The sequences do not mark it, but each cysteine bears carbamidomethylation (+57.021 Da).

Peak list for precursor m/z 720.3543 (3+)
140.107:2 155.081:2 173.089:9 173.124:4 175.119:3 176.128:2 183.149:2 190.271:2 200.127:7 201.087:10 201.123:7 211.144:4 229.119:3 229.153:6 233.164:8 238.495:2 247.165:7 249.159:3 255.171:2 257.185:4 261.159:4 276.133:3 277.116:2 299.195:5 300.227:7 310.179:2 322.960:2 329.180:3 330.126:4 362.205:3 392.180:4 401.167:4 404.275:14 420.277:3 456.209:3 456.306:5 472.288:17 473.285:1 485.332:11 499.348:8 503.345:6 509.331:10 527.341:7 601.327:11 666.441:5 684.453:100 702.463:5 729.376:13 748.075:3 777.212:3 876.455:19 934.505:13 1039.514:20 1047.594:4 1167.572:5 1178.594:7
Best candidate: AEEAMFISLQYFQEPISR (prob. 99%)
Modified residues: none
Mass error: +0.3 ppm
Bond coverage: 10 of 17
Measured neutral mass: 2158.041 Da
Residues whose order the peaks leave open: A1-E2, M5-L9, P15-S17
Assignments:
| m/z | ion |
|---|---|
| 175.119 | y1 |
| 472.288 | y4 |
| 601.327 | y5 |
| 729.376 | y6 |
| 876.455 | y7 |
| 1039.514 | y8 |
| 1167.572 | y9 |
| 201.087 | b2 |
| 330.126 | b3 |
| 401.167 | b4 |
| 329.180 | internal SLQ |

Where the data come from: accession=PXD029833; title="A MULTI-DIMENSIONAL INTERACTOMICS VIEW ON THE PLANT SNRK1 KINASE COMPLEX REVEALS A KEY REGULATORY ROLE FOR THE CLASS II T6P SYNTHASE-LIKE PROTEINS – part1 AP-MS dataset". Derived from Arabidopsis thaliana. Cleavage enzyme: trypsin.